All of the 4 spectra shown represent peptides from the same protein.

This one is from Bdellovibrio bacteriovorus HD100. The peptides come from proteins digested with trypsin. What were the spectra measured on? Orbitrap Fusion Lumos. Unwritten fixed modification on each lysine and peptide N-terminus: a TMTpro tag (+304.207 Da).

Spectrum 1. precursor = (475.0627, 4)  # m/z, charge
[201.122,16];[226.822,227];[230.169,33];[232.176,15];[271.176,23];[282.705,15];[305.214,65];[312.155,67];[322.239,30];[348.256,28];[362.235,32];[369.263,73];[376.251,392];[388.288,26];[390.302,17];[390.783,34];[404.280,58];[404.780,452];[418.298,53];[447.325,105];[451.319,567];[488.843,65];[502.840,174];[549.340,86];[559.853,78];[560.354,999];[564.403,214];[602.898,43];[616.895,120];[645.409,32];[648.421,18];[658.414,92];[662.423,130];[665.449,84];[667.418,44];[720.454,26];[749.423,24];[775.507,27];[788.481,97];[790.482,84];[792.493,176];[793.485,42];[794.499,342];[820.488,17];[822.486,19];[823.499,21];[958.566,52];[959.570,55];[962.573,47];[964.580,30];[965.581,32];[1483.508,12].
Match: KAPVDITIK
Assignment confidence: 0.99
Fragment matches: y(2)++ (282.705) | intact tag (305.214) | int. PVD (312.155) | b(1)++ (369.263) | b(2)++ (404.780) | y(1)+ (451.319) | b(4)++ (502.840) | b(5)++ (560.354) | y(2)+ (564.403) | b(6)++ (616.895) | y(3)-NH3+ (648.421) | b(7)-H2O++ (658.414) | y(3)+ (665.449) | b(7)++ (667.418)

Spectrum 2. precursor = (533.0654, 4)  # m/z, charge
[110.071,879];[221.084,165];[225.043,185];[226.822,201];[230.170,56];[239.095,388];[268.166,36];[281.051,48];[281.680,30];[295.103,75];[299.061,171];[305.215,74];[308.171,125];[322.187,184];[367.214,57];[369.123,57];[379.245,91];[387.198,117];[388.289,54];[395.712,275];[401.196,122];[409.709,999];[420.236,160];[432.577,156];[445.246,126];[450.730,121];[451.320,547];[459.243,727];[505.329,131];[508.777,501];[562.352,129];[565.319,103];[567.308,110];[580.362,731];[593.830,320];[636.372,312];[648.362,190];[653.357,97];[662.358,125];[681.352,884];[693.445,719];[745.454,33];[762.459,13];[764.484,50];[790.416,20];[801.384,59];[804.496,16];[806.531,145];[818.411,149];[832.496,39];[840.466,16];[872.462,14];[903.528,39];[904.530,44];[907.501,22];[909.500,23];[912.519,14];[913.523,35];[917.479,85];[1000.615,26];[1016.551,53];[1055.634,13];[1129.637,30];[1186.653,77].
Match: DFNHVVIGHILEK
Assignment confidence: 0.99
Fragment matches: H immonium (110.071) | y(2)-H2O++ (281.680) | intact tag (305.215) | int. IGH (308.171) | b(4)-NH3++ (401.196) | b(4)++ (409.709) | b(5)-NH3++ (450.730) | y(1)+ (451.320) | b(5)++ (459.243) | b(6)++ (508.777) | y(2)-H2O+ (562.352) | b(7)++ (565.319) | b(2)+ (567.308) | y(2)+ (580.362) | b(8)++ (593.830) | a(3)+ (653.357) | b(9)++ (662.358) | b(3)+ (681.352) | y(3)+ (693.445) | a(4)+ (790.416) | b(4)-NH3+ (801.384) | y(4)+ (806.531) | b(4)+ (818.411) | b(5)+ (917.479) | y(6)+ (1000.615) | b(6)+ (1016.551) | b(7)+ (1129.637) | b(8)+ (1186.653)

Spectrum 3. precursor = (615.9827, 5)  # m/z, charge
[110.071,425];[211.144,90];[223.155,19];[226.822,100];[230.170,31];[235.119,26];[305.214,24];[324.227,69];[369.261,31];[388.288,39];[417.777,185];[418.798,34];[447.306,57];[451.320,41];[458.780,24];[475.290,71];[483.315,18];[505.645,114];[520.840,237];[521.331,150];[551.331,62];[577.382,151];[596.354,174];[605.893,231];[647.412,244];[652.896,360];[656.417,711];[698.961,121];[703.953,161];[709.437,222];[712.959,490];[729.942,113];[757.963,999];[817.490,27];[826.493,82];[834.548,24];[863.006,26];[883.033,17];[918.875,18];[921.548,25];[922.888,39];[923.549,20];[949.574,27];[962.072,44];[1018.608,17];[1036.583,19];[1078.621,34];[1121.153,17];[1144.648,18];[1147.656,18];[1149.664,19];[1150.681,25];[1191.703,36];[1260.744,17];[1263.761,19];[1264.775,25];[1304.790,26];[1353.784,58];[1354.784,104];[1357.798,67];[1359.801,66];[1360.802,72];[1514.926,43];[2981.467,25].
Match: KVGFIGTLHPLLLEDNKIR
Assignment confidence: 0.99
Fragment matches: H immonium (110.071) | int. PL (211.144) | int. HP (235.119) | intact tag (305.214) | int. PLL (324.227) | b(1)++ (369.261) | y(4)++ (417.777) | b(2)++ (418.798) | b(3)++ (447.306) | y(5)++ (475.290) | y(10)+++ (505.645) | b(4)++ (520.840) | b(9)+++ (521.331) | y(11)+++ (551.331) | b(5)++ (577.382) | y(7)++ (596.354) | b(6)++ (605.893) | b(7)-H2O++ (647.412) | y(8)++ (652.896) | b(7)++ (656.417) | b(8)-H2O++ (703.953) | y(9)++ (709.437) | b(8)++ (712.959) | y(10)++ (757.963) | y(11)-H2O++ (817.490) | y(11)++ (826.493) | y(4)+ (834.548) | y(12)++ (883.033) | y(5)+ (949.574) | y(14)++ (962.072) | y(15)++ (1018.608) | y(6)+ (1078.621) | y(7)+ (1191.703) | y(8)+ (1304.790) | y(10)+ (1514.926)

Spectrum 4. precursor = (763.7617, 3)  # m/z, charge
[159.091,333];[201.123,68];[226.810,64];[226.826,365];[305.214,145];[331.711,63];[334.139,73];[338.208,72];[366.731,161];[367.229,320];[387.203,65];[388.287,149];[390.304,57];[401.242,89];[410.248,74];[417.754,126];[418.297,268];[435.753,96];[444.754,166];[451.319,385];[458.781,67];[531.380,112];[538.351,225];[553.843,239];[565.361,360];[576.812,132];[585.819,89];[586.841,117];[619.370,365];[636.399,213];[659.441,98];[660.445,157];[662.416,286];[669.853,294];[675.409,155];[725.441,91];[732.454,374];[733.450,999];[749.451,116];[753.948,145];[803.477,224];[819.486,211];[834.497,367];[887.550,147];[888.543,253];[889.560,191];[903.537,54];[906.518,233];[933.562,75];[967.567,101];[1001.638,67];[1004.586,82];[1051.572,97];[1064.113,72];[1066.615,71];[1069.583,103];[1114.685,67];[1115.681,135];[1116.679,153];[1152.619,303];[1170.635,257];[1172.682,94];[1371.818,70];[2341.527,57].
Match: SLNISSYTWVTPANK
Assignment confidence: 0.98
Fragment matches: W immonium (159.091) | int. IS (201.123) | intact tag (305.214) | y(4)++ (367.229) | int. TWV (387.203) | y(5)++ (417.754) | y(1)+ (451.319) | y(2)+ (565.361) | b(3)+ (619.370) | y(3)+ (636.399) | b(4)+ (732.454) | y(4)+ (733.450) | b(5)+ (819.486) | y(5)+ (834.497) | b(6)+ (906.518) | y(6)+ (933.562) | b(7)-H2O+ (1051.572) | b(7)+ (1069.583) | b(8)-H2O+ (1152.619) | b(8)+ (1170.635)

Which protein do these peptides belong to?
Phenylalanine--tRNA ligase beta subunit (pheT, Q6MMJ1).

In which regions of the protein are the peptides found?
DFNHVVIGHILEK (44-56), KAPVDITIK (407-415), SLNISSYTWVTPANK (640-654), KVGFIGTLHPLLLEDNKIR (675-693).

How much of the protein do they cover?
Sequence coverage is 7% (56 of 813 residues).